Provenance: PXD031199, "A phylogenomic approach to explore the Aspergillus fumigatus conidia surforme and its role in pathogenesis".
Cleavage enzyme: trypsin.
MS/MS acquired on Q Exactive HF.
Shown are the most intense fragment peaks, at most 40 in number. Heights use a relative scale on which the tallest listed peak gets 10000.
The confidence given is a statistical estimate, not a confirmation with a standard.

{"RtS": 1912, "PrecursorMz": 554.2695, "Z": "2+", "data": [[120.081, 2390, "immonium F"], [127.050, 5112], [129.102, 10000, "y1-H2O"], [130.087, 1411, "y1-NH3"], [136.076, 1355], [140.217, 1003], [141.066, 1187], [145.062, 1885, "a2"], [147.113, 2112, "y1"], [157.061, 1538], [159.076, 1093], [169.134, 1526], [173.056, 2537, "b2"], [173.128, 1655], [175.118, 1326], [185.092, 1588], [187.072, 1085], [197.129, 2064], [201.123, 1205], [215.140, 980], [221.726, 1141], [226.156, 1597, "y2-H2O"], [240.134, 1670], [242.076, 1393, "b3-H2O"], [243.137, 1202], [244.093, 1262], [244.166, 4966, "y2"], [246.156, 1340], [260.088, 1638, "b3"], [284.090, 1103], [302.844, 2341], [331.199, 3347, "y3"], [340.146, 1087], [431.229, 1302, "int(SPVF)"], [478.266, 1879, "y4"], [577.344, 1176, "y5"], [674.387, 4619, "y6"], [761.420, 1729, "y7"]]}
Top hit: GDSSSPVFSPK, confident, 99%
PTMs: none; Elemental formula: C48H74N12O18; Explained intensity: 56%; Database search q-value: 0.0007; Order taken from the database: G1-D2